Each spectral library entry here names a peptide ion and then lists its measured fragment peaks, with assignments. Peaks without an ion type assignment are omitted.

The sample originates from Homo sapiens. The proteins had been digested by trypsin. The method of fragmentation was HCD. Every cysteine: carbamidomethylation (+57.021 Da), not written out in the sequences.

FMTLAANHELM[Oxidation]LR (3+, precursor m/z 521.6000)
110.072=17 "imm H"
120.081=100 "imm F"
175.119=13 "y1"
187.144=43 "int TL-CO"
197.128=3 "int TL-H2O"
215.139=27 "int TL"
251.122=63 "a2"
279.116=14 "b2"
286.176=17 "int TLA"
288.204=4 "y2"
375.715=7 "y6-CH4SO^2"
407.713=8 "y6^2"
464.736=10 "y7^2"
500.257=14 "y8^2"
503.774=18 "y9-CH4SO^2"
535.776=36 "y9^2"
548.323=12 "y4"
560.318=9 "y10-CH4SO^2"
592.318=18 "y10^2"
613.367=12 "y5-CH4SO"
634.329=4 "y11-NH3^2"
642.841=54 "y11^2"
676.365=8 "y12-CH4SO^2"
677.368=14 "y5"
699.356=8 "y12-H2O^2"
708.362=12 "y12^2"
750.423=12 "y6-CH4SO"
814.427=14 "y6"
928.469=11 "y7"
935.509=9 "y8-CH4SO"
999.502=10 "y8"
1006.552=17 "y9-CH4SO"
1070.546=11 "y9"
Confidence: very high

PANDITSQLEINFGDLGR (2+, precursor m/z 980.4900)
120.081=50 "imm F"
141.102=15 "a2"
169.098=28 "b2"
175.120=13 "y1"
215.139=11 "int IT"
228.135=10 "int IN"
232.141=16 "y2"
242.150=15 "int QL"
243.135=9 "int LE"
283.141=31 "b3"
345.225=37 "y3"
380.154=12 "b4-H2O"
398.168=100 "b4"
483.257=30 "a5"
511.251=25 "b5"
517.274=22 "y5"
612.298=12 "b6"
664.343=21 "y6"
778.385=41 "y7"
891.470=34 "y8"
940.485=10 "b9"
971.983=12 "p-NH3^2"
1020.508=48 "y9"
1069.520=10 "b10"
1133.596=49 "y10"
1261.654=19 "y11"
1348.692=51 "y12"
1431.720=23 "y13-H2O"
1449.738=81 "y13"
1562.825=13 "y14"
Confidence: high

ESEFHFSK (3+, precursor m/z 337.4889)
110.071=66 "imm H"
120.080=61 "imm F"
129.102=70 "y1-H2O"
130.086=33 "y1-NH3"
147.112=41 "y1"
189.086=27 "a2"
199.070=35 "b2-H2O"
216.134=14 "y2-H2O"
217.081=20 "b2"
234.144=47 "y2"
257.138=27 "int FH-CO"
259.639=65 "y4^2"
285.133=89 "int FH"
333.172=54 "y5^2"
363.200=8 "y3-H2O"
372.165=7 "int HFS"
381.211=100 "y3"
388.688=88 "y6-H2O^2"
432.202=21 "y7-H2O^2"
441.210=8 "y7^2"
500.261=8 "y4-H2O"
518.270=37 "y4"
647.324=3 "y5-H2O"
665.339=25 "y5"
Confidence: very high